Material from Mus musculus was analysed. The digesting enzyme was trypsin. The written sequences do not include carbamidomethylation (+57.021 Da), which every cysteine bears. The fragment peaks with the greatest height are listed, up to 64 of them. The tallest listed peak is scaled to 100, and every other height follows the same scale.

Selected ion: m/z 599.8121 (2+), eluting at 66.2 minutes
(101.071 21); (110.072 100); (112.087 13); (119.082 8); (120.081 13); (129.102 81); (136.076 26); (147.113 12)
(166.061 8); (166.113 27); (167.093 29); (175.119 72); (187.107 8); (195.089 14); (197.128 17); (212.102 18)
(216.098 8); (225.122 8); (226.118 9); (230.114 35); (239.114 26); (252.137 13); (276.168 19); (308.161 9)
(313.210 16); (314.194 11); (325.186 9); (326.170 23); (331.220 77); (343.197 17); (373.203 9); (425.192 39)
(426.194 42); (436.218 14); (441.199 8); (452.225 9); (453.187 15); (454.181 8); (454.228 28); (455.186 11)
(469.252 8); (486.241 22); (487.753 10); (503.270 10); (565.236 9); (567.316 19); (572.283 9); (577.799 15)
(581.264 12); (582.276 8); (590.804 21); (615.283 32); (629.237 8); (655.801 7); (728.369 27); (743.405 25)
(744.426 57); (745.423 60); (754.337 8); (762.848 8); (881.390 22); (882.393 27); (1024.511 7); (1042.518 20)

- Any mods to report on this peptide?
  Yes. What should be reported: cyclisation to pyroglutamate on the N-terminus.

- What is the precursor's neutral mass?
  1197.610 Da. Working: subtract the proton mass 1.00728 from the m/z, then multiply by 2.

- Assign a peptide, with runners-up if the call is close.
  {"(pyro)-QITQLEGDRR": "very strong"}

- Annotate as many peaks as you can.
  immonium Q 101.07
immonium R-NH3 112.09
y1 175.12
a2 197.13
b2 225.12
b3-H2O 308.16
y2-H2O 313.21
y2-NH3 314.19
int(ITQ-H2O) 325.19
b3 326.17
y2 331.22
int(ITQ) 343.20
y6^2+ 373.20
b4-H2O 436.22
b4 454.23
y4-NH3 486.24
y8^2+ 487.75
y4 503.27
b5 567.32
prec-H2O^2+ 590.80
y5-NH3 615.28
y6-NH3 728.37
b9 1024.51
Likely also present: THM(ox)QDLKDVTNNVHYENYR (4+, m/z 599.03): b2 239.11, y3 452.23, y4 581.26, b5 629.24, y6 881.39